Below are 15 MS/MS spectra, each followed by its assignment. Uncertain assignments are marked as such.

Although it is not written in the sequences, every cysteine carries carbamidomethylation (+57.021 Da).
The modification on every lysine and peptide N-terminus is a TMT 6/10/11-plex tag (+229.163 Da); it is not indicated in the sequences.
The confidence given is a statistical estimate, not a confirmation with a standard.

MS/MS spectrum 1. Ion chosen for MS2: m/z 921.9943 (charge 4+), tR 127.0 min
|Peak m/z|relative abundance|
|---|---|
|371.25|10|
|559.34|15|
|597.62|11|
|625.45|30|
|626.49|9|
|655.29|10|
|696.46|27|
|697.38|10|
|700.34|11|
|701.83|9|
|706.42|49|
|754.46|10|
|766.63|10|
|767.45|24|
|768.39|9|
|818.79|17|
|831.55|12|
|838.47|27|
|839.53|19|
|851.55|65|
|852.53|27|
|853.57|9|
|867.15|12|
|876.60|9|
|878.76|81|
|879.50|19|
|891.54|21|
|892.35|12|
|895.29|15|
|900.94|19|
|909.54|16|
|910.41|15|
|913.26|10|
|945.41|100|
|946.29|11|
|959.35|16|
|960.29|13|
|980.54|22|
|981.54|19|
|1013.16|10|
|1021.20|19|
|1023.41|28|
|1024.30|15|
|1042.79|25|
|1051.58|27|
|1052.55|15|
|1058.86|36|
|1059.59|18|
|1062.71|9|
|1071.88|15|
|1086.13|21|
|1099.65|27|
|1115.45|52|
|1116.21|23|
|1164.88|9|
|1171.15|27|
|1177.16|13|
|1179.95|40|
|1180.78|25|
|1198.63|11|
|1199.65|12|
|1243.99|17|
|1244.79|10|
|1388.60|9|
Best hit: AGAPVPEPPKEEQQQALEQFAAAAAHSTPVR picked at isotope +1, 60%; or AGAPVPEPPKEEQ(+0.98)QQALEQFAAAAAHSTPVR, 10%; or AGAPVPEPPKEEQQ(+0.98)QALEQFAAAAAHSTPVR, 10%; or AGAPVPEPPKEEQQQ(+0.98)ALEQFAAAAAHSTPVR, 5%
Identified fragments (first sequence): 371.25 y3 | 559.34 y5 | 625.45 b5 | 626.49 b5 iso1 | 696.46 y6 | 697.38 y6 iso1 | 766.63 b11++ | 767.45 y7 | 768.39 y7 iso1 | 838.47 y8 | 851.55 b7 | 852.53 b7 iso1 | 891.54 y9-H2O | 892.35 y9-H2O iso1 | 895.29 b13++ | 909.54 y9 | 945.41 y24+++ | 959.35 b14++ | 980.54 y10 | 1023.41 b15++ | 1051.58 y11 | 1052.55 y11 iso1 | 1058.86 b16++ | 1115.45 b17++ | 1179.95 b18++ | 1198.63 y12 | 1243.99 b19++ | 1388.60 b22++

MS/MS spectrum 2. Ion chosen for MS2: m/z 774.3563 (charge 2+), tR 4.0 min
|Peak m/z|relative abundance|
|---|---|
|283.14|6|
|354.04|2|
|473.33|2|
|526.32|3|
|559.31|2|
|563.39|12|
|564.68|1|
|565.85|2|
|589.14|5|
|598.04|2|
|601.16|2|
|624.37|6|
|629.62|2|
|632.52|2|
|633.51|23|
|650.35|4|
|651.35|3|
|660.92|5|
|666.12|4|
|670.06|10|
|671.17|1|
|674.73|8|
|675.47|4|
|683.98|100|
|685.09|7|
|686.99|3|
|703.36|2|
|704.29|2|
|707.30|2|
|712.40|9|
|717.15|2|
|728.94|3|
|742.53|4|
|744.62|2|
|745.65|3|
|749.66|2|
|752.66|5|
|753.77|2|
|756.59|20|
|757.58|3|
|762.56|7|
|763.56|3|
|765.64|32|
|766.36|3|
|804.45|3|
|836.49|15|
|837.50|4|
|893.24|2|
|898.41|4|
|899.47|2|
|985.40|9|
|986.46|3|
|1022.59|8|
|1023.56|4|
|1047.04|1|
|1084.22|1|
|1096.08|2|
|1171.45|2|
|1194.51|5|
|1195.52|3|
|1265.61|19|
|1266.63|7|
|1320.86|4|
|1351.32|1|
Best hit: FSVSGEGEGDATY, 99%
Modifications: only the fixed ones
Identified fragments: 283.14 y2 | 526.32 y5 | 563.39 b3 | 650.35 b4 | 707.30 b5 | 712.40 y7 | 765.64 precursor-H2O++ | 836.49 b6 | 837.50 b6 iso1 | 898.41 y9 | 899.47 y9 iso1 | 985.40 y10 | 986.46 y10 iso1 | 1022.59 b8 | 1023.56 b8 iso1 | 1171.45 y12 | 1194.51 b10 | 1195.52 b10 iso1 | 1265.61 b11 | 1266.63 b11 iso1

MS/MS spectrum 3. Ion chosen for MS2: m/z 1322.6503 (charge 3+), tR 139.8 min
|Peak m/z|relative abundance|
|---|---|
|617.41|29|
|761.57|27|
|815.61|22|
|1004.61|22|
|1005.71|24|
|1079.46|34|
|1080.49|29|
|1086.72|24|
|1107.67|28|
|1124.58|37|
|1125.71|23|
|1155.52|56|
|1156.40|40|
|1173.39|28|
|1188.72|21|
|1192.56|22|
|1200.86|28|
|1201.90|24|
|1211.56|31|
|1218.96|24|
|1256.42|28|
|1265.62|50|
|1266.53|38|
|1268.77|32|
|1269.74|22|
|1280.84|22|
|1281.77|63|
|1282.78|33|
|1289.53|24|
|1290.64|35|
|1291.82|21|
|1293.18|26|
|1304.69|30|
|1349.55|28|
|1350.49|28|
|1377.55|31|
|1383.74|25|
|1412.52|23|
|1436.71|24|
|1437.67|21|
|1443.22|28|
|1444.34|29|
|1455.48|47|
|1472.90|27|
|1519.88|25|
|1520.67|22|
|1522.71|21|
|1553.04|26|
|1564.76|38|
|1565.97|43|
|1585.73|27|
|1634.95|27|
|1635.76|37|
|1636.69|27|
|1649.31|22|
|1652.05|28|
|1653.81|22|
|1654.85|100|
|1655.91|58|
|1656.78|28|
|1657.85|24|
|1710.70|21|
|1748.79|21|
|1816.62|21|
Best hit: FEVDDEDLQDEPLQITVLDHDTYSANDAIGK picked at isotope +2, 70%; or FEVDDEDLQDEPLQ(+0.98)ITVLDHDTYSANDAIGK picked at isotope +1, 10%
Identified fragments (first sequence): 617.41 y4 | 1004.61 y8 | 1079.46 b7 | 1080.49 b7 iso1 | 1086.72 y18-H2O++ | 1192.56 b8 | 1200.86 y20++ | 1265.62 y21++ | 1268.77 y10 | 1269.74 y10 iso1 | 1383.74 y11 | 1443.22 y24++ | 1564.76 b11 | 1635.76 y13 | 1636.69 y13 iso1 | 1748.79 y14

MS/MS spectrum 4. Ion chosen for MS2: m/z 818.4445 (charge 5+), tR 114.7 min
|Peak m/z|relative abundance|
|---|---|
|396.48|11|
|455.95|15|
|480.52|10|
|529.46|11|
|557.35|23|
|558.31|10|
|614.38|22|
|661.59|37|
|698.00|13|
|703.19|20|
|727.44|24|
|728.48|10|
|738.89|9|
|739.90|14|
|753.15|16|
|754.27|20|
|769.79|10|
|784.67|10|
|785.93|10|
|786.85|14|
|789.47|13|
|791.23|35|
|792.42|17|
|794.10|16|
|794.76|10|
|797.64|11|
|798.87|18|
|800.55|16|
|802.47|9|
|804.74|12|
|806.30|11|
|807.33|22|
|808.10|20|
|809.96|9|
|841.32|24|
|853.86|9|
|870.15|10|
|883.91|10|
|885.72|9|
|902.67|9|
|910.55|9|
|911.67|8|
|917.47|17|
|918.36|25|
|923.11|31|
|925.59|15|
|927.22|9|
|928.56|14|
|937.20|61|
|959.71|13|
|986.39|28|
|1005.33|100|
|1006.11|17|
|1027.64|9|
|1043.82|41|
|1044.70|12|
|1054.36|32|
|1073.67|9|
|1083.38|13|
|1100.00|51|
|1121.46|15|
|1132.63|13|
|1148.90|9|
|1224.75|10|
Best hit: GGNVGINSFGFGGSNVHIILRPNTQPPPAPAPHATLPR picked at isotope +1, 85%
Modifications: only the fixed ones
Identified fragments: 557.35 y5 or b4 | 614.38 b5 | 661.59 y13++ | 727.44 b6 | 728.48 b6 iso1 | 910.55 b8-H2O | 923.11 b25+++ | 928.56 b8 | 937.20 y27+++ | 959.71 y18++ or y9 | 1005.33 y29+++ | 1043.82 b29+++ | 1054.36 y30+++ | 1100.00 b31+++ | 1132.63 b10 | 1224.75 y12

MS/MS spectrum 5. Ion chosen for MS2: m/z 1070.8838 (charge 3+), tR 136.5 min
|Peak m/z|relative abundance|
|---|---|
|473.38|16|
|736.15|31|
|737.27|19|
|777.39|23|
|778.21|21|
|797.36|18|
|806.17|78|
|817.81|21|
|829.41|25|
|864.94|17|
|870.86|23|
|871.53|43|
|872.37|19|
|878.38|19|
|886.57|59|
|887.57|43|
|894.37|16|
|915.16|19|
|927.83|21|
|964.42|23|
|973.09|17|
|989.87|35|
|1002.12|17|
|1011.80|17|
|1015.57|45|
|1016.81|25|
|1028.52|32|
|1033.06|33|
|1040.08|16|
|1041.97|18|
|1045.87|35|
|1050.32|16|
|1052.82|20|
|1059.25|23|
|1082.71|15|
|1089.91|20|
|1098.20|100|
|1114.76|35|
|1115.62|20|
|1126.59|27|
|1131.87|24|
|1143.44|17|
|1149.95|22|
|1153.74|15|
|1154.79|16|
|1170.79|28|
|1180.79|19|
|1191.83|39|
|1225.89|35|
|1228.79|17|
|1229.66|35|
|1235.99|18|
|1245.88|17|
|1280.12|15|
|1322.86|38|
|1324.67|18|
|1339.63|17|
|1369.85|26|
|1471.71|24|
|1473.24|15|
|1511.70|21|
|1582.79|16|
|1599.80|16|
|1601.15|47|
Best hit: GDINIEGPSMNIEGPDLNVEGPEGGLK picked at isotope +1, 45%; or GDINIEGPSMN(+0.98)IEGPDLNVEGPEGGLK, 20%; or GDINIEGPSMNIEGPDLN(+0.98)VEGPEGGLK, 10%; or GDIN(+0.98)IEGPSMNIEGPDLNVEGPEGGLK, 5%
Identified fragments (first sequence): 736.15 b12++ | 777.39 y13++ | 806.17 y14++ | 870.86 y15++ | 871.53 b6 | 872.37 b6 iso1 | 886.57 y7 | 1015.57 y8 | 1098.20 b19++ | 1114.76 y9 | 1115.62 y9 iso1 | 1153.74 b20-H2O++ | 1228.79 y10 | 1582.79 b13-NH3 | 1599.80 b13

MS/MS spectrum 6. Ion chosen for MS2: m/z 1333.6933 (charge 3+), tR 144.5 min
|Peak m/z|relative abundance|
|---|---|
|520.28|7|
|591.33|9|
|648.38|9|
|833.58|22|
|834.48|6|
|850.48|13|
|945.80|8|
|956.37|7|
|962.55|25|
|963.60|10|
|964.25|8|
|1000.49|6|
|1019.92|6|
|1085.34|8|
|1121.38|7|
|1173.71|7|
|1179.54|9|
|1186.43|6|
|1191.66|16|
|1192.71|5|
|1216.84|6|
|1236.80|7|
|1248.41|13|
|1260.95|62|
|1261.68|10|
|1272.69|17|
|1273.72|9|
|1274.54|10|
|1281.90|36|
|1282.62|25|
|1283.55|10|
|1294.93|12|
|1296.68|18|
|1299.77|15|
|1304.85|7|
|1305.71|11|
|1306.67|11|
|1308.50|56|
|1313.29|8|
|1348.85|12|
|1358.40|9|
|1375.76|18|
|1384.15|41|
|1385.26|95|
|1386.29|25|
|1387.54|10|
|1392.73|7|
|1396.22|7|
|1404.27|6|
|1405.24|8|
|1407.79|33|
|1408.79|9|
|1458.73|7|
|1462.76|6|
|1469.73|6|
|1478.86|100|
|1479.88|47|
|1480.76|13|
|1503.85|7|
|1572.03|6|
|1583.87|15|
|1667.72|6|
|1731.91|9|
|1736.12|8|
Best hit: TEGFSVTLDDLAPDTTYLVQVQALTQEGQGAGSK picked at isotope +1, 75%; or TEGFSVTLDDLAPDTTYLVQ(+0.98)VQALTQEGQGAGSK, 10%
Identified fragments (first sequence): 520.28 y3 | 591.33 y4 | 648.38 y5 | 833.58 y7 | 834.48 y7 iso1 | 850.48 b6 | 962.55 y8 | 963.60 y8 iso1 | 1085.34 b18++ | 1173.71 y10-H2O | 1179.54 b9 | 1191.66 y10 | 1192.71 y10 iso1 | 1248.41 b21++ | 1260.95 y22++ | 1304.85 y11 | 1375.76 y12 | 1404.27 b24++ | 1407.79 b11 | 1408.79 b11 iso1 | 1458.73 y26-H2O++ | 1478.86 b12 | 1479.88 b12 iso1 | 1503.85 y13

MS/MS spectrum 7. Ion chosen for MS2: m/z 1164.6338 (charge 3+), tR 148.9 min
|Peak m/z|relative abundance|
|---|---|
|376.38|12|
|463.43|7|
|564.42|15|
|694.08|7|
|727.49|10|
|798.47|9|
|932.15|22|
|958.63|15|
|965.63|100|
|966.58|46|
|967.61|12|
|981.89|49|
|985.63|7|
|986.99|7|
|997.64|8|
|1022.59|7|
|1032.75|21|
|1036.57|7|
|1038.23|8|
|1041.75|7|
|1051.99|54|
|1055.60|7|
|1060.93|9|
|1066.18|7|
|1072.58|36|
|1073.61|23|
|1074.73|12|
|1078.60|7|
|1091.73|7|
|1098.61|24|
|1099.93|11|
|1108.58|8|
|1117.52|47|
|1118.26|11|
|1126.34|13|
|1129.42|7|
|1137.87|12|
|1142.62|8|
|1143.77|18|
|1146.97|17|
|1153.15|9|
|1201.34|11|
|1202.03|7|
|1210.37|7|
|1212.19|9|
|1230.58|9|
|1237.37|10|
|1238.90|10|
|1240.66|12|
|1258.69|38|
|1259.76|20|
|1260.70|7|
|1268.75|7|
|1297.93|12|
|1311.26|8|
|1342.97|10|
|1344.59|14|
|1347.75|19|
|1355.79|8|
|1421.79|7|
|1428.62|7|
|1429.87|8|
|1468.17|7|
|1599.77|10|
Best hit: VPEPEAIPPN(+0.98)ILSYLVTGISVNCAYTSK, 70%; or VPEPEAIPPNILSYLVTGISVNCAYTSK picked at isotope +1, 20%
Identified fragments (first sequence): 376.38 y1 | 463.43 y2 | 564.42 y3 | 727.49 y4 | 798.47 y5 | 958.63 y6 | 965.63 b7 | 966.58 b7 iso1 | 981.89 b16++ | 1032.75 b17++ | 1051.99 b18-H2O++ | 1055.60 y7-NH3 | 1072.58 y7 | 1073.61 y7 iso1 | 1117.52 b19++ | 1240.66 y9-H2O | 1258.69 y9 | 1259.76 y9 iso1

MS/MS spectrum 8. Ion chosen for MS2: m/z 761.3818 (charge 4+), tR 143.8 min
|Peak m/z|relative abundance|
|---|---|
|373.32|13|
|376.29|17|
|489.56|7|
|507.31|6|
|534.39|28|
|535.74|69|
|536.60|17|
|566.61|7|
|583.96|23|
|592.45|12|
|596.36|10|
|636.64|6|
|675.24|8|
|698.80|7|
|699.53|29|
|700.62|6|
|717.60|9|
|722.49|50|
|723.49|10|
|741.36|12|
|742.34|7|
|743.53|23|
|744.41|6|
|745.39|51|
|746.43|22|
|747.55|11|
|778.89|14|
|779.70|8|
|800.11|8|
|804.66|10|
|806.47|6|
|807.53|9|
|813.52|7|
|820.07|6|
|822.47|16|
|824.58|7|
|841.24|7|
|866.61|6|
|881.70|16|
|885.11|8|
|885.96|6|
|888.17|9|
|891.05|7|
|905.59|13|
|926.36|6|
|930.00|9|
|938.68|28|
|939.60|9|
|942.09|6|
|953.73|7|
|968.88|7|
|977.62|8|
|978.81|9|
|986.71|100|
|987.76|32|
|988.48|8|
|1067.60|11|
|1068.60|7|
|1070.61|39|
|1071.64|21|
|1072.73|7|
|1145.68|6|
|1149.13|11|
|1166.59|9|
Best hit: GFSSTDGDAVNYISSQLPDLPILCSR picked at isotope +1, 90%
Modifications: only the fixed ones
Identified fragments: 373.32 y6++ | 535.74 y9++ or y4 | 592.45 y10++ | 722.49 b12++ | 743.53 y13++ | 745.39 y6 | 746.43 y6 iso1 | 778.89 b13++ | 800.11 y14++ | 806.47 b6-H2O | 813.52 b14-H2O++ | 822.47 b14++ | 824.58 b6 | 881.70 y15++ or b7 | 938.68 y16++ | 977.62 b17-H2O++ | 986.71 b17++ | 988.48 y17++ | 1067.60 b9 | 1068.60 b9 iso1 | 1070.61 y9 | 1071.64 y9 iso1 | 1149.13 b20++ | 1166.59 b10

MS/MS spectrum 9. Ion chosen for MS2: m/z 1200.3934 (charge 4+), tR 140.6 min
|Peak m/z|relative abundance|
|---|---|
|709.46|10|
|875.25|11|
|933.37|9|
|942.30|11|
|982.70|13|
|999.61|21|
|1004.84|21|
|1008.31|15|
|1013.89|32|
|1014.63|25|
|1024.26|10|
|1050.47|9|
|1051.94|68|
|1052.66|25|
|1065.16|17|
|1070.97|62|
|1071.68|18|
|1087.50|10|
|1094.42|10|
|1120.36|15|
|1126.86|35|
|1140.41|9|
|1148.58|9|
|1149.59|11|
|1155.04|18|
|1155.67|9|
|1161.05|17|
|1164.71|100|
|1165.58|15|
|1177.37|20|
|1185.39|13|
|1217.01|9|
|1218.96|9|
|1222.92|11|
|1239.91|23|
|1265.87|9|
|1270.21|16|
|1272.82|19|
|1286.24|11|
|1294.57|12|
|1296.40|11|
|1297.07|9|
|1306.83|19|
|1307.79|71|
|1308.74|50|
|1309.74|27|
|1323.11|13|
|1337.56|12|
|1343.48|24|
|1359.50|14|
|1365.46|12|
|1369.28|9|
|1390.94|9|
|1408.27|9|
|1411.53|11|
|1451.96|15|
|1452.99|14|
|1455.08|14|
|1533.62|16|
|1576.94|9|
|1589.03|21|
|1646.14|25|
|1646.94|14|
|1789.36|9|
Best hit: NYTLLVSMAPLTNEIRPVSSCTPQHIGPAIPEVSSVWFK picked at isotope +1, 75%; or NYTLLVSMAPLTN(+0.98)EIRPVSSCTPQHIGPAIPEVSSVWFK, 5%
Identified fragments (first sequence): 709.46 y3 | 982.70 y6 | 1013.89 b25+++ | 1051.94 b26+++ | 1070.97 b27+++ | 1126.86 b29+++ | 1164.71 b30+++ | 1222.92 b9 | 1239.91 b32+++ | 1307.79 y9 | 1308.74 y9 iso1 | 1451.96 b24++ | 1455.08 y24++ | 1576.94 b26++ | 1589.03 y12 | 1646.14 y13

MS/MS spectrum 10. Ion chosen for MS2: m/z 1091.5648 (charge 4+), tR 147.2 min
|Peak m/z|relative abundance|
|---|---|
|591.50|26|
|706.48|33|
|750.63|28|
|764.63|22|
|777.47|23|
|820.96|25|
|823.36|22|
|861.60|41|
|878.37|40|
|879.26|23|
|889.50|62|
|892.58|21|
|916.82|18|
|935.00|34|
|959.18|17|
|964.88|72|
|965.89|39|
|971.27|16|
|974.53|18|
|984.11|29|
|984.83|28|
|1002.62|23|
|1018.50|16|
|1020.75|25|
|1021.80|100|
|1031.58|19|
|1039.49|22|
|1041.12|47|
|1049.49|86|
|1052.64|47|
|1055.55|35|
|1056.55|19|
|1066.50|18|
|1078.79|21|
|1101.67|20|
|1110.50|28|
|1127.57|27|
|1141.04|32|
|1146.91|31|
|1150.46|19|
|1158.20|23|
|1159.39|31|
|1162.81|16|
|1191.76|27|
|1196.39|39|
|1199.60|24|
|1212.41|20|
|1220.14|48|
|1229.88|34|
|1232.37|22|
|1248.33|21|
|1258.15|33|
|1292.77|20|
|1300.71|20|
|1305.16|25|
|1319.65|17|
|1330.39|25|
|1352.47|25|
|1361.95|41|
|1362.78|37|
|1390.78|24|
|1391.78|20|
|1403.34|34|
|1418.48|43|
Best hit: GQVLFDLVCEHLNLLEKDYFGLTFCDADSQK picked at isotope +1, 70%; or GQVLFDLVCEHLN(+0.98)LLEKDYFGLTFCDADSQK, 25%
Identified fragments (first sequence): 591.50 y3 | 706.48 y4 | 764.63 b11++ | 777.47 y5 | 820.96 b12++ | 823.36 b17+++ | 861.60 b18+++ or a6 | 878.37 b13++ | 889.50 b6 | 892.58 y6 | 984.11 b21+++ | 1002.62 b7 | 1021.80 b22+++ | 1052.64 y7 | 1055.55 b16++ or b23+++ | 1101.67 b8 | 1191.76 y16++ | 1196.39 b26+++ | 1199.60 y8 | 1248.33 y17++ | 1258.15 b28+++ | 1300.71 y9 | 1305.16 y18++ | 1361.95 y19++ | 1390.78 b10 | 1391.78 b10 iso1 | 1418.48 y20++

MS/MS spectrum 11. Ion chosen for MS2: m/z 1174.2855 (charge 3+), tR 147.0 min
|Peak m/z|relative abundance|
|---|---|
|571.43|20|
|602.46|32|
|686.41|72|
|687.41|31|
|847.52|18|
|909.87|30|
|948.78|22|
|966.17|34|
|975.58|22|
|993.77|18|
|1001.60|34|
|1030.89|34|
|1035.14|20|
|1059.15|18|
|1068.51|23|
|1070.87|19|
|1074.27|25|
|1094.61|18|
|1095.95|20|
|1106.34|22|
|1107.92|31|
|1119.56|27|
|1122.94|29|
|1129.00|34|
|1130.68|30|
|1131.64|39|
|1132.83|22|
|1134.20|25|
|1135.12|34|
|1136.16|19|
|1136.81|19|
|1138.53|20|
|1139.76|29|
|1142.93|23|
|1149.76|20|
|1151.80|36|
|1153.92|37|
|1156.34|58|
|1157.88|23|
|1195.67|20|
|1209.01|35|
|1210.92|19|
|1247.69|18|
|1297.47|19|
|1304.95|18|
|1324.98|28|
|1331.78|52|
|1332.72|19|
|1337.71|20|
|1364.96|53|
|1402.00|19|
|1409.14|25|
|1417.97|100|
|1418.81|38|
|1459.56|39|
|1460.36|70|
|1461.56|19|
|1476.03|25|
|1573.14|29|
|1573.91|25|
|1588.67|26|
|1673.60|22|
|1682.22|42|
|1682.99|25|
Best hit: DILDWEESNELQN(+0.98)LEKEEEDILK picked at isotope +1, 40%; or DILDWEESN(+0.98)ELQNLEKEEEDILK picked at isotope +1, 25%; or DILDWEESNELQNLEKEEEDILK picked at isotope +2, 15%; or DILDWEESNELQ(+0.98)NLEKEEEDILK picked at isotope +1, 10%
Identified fragments (first sequence): 571.43 b3 | 602.46 y3 | 686.41 b4 | 687.41 b4 iso1 | 909.87 y11++ | 975.58 y6 | 1001.60 b6 | 1030.89 y13++ | 1130.68 b7 | 1195.67 y16++ | 1209.01 b16++ | 1324.98 y18++ | 1331.78 b9 | 1332.72 b9 iso1 | 1337.71 b18++ | 1417.97 y19++ | 1459.56 b20++ | 1573.14 b22++ | 1588.67 y22++

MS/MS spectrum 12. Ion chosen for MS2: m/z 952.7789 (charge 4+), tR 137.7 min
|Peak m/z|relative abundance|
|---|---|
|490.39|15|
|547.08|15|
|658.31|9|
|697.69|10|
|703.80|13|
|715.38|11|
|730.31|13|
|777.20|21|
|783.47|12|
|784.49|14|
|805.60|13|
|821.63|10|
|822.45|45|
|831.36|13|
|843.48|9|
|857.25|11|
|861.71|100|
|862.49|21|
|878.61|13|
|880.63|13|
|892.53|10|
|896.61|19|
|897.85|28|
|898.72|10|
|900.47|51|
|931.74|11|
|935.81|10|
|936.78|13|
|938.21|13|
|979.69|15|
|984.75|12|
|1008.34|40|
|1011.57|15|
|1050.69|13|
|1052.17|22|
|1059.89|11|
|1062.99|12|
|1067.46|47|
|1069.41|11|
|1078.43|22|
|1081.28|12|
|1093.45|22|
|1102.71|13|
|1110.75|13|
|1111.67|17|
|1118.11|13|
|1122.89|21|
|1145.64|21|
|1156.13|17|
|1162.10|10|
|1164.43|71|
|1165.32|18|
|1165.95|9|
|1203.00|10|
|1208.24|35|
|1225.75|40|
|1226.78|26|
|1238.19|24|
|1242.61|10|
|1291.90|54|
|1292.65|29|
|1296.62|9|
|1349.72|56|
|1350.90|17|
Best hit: EDLPVITIDPASPQSPESVDLVNEELKGK picked at isotope +1, 65%; or EDLPVITIDPASPQSPESVDLVN(+0.98)EELKGK, 5%
Identified fragments (first sequence): 783.47 b5 | 861.71 y20+++ | 878.61 b6-H2O | 896.61 b6 | 1008.34 y14++ | 1110.75 b8 | 1164.43 y17++ | 1225.75 b9 | 1226.78 b9 iso1 | 1291.90 y20++ | 1349.72 y21++

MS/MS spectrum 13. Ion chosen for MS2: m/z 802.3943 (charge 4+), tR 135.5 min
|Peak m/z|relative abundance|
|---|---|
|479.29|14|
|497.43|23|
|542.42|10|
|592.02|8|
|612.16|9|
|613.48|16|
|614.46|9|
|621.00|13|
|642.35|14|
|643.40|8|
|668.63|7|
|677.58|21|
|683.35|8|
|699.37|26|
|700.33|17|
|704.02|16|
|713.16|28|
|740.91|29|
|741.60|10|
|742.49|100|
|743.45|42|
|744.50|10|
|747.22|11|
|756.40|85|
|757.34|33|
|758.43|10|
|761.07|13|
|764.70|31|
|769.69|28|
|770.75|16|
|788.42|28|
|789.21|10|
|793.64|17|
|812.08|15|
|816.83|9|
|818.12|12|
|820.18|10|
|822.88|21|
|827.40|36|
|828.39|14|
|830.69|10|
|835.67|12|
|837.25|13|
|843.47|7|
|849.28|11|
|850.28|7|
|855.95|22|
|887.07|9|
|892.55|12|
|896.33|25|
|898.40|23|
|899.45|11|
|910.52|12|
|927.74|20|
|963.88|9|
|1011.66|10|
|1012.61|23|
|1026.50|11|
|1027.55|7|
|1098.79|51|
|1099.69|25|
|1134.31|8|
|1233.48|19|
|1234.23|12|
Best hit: GLAAAEPTAN(+0.98)GGLALASIEDQGAAAGGYCGSR, 85%
Modifications: deamidation on N10
Identified fragments: 479.29 y4 | 542.42 b4 | 613.48 b5 | 642.35 y5 | 699.37 y6 | 742.49 b6 | 743.45 b6 iso1 | 756.40 y7 | 757.34 y7 iso1 | 827.40 y8 | 828.39 y8 iso1 | 835.67 y17++ | 898.40 y9 | 899.45 y9 iso1 | 927.74 y19++ | 1011.66 b9 | 1012.61 y21++ | 1026.50 y11 | 1027.55 y11 iso1 | 1098.79 y23++ | 1134.31 y24++

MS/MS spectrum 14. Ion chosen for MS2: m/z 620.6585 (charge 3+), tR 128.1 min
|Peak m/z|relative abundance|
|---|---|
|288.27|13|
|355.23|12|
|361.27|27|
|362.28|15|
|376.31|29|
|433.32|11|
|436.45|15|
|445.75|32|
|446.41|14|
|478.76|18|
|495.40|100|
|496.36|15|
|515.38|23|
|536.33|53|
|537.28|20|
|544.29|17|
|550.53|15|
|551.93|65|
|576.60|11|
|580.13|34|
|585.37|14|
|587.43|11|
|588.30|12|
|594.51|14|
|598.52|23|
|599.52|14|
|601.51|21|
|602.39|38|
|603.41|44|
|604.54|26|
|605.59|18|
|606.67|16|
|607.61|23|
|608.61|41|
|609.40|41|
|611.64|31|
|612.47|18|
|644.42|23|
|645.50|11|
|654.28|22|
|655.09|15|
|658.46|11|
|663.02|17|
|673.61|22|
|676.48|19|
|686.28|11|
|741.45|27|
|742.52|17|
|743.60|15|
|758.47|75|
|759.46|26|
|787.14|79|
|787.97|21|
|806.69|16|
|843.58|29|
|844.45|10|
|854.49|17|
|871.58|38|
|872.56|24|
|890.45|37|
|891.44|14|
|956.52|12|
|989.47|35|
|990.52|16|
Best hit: no reliable match

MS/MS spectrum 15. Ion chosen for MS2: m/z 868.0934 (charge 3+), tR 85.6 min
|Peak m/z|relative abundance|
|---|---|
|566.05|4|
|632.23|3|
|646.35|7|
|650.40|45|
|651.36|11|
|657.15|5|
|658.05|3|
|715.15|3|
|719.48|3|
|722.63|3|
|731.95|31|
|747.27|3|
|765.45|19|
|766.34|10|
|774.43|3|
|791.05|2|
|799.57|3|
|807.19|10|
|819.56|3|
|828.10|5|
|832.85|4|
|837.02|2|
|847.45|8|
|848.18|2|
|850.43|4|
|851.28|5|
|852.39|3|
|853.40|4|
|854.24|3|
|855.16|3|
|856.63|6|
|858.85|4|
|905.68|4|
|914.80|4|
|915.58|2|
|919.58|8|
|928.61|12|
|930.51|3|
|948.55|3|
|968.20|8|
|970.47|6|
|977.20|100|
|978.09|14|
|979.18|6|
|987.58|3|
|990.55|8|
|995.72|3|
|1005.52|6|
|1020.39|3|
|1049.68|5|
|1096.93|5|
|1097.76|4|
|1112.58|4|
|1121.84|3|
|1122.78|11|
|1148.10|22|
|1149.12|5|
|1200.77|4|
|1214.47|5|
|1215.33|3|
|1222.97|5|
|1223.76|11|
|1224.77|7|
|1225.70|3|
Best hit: ESAEQSSGPGPSLRPQN(+0.98)STTWR, 95%
Modifications: deamidation on N17
Identified fragments: 646.35 b4 | 650.40 y5 | 651.36 y5 iso1 | 765.45 y6 | 766.34 y6 iso1 | 774.43 b5 | 799.57 y14++ | 807.19 b14++ | 828.10 y15++ | 919.58 b16++ | 930.51 b7-H2O | 948.55 b7 | 968.20 b17-H2O++ | 977.20 b17++ | 990.55 y8 | 1005.52 b8 | 1122.78 y21++

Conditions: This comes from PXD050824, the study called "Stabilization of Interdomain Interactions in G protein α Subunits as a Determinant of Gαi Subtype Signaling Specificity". This one is from Homo sapiens. Proximity-labeling proteomics compared the interaction partners of the closely related G protein subunits Gαi1 and Gαi2 to explain why Gαi1 engages targets such as PDZ-RhoGEF more strongly. Labeled proteins were digested on bead, multiplexed with TMT 11-plex and fractionated, so each run mixes all conditions. Protease for the digest: trypsin. Mass spectrometer: Orbitrap Fusion. Fragmentation method: CID. Fragment masses are of low resolution, good to about 0.5 m/z.